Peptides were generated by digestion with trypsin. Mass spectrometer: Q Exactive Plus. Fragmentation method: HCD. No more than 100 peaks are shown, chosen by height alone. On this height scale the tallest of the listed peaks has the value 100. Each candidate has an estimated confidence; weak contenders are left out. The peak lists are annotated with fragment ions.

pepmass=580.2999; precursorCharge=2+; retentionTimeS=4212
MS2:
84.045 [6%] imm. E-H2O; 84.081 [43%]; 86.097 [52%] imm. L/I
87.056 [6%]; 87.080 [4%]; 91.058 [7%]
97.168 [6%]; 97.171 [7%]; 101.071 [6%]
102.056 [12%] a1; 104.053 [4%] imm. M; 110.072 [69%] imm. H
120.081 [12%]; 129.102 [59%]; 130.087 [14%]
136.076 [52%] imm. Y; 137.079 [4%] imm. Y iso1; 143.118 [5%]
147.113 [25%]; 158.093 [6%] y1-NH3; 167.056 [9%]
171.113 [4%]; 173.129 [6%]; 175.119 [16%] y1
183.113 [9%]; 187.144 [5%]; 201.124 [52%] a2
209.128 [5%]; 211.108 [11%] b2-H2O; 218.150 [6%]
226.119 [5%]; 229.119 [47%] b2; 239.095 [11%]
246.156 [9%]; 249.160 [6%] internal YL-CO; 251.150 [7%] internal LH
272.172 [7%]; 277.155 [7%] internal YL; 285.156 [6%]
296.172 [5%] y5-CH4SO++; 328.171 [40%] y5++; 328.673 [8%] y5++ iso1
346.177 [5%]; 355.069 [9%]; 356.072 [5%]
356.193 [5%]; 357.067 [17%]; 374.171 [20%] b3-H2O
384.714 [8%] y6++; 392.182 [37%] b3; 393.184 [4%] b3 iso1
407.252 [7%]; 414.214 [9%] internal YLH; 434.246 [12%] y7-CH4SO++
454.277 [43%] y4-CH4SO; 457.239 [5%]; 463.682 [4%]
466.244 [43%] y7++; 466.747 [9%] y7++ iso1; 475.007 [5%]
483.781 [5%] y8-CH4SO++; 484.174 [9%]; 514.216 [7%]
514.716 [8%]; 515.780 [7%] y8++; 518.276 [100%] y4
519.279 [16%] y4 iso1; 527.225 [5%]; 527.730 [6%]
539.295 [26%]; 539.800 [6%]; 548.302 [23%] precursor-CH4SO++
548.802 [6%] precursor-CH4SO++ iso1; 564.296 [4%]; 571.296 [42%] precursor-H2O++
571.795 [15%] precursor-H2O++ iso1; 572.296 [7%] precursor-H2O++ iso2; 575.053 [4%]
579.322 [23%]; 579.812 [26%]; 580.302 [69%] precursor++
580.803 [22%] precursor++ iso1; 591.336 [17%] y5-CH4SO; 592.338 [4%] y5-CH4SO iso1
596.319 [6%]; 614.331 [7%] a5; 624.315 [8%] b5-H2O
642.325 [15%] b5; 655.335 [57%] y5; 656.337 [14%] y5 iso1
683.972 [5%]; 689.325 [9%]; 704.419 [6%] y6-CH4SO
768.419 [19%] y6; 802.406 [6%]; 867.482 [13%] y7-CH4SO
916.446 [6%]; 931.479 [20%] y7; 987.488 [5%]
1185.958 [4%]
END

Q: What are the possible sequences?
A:
1) EVYLHPM(+15.99)VR	99%

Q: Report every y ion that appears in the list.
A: y1, y4, y5, y6, y7 and y8.